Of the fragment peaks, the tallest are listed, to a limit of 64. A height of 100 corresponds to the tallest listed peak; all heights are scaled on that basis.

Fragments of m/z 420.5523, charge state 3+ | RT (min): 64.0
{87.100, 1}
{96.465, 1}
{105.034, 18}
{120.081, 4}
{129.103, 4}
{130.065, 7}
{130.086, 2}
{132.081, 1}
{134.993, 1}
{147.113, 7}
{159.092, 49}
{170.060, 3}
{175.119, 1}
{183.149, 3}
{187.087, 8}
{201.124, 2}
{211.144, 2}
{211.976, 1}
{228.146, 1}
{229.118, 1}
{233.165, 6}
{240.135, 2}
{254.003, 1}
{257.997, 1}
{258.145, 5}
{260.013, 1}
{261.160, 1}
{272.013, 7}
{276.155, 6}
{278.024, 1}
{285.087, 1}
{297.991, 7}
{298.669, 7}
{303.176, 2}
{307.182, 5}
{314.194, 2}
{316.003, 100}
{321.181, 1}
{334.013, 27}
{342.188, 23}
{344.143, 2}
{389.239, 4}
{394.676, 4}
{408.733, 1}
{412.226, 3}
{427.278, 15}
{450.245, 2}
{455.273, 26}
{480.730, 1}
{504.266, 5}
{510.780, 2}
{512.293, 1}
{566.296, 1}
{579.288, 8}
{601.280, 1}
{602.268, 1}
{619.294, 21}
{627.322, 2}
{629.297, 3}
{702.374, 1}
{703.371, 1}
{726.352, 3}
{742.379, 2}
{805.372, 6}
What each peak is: 147.11: y1 +K, 276.16: y2 +E, 389.24: y3 +I, 504.27: y4 +D, 619.29: y5 +D, 805.37: y6 +W, 228.15: b2 +RA, 342.19: b3 +N, 455.27: b4 +L, 321.18: b5++ +W, 129.10: y1-H2O, 130.09: y1-NH3, 258.15: y2-H2O, 601.28: y5-H2O, 602.27: y5-NH3, 394.68: y6-NH3++, 314.19: a3, 427.28: a4, 344.14: internal DDI, 159.09: W immonium
Proposed peptides:
1) RANLWDDIEK (99%)
Calculated monoisotopic mass: 1258.6306 Da; Error: +3.5 ppm; Intensity explained: 42%; Cleavages seen: 8 of 9; Species: Pristionchus pacificus; Stretches of unproven order: R1-A2

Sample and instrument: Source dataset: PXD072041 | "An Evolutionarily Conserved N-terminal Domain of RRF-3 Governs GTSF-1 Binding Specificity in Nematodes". The study covers Caenorhabditis briggsae and Pristionchus pacificus. Experimental condition: material: whole animals (gravid adults); genotype: wild type; treatment: IgG control (rabbit IgG); time: adult; extract: immunoprecipitation. Digest: trypsin. Instrument and fragmentation method: Q Exactive Plus, HCD.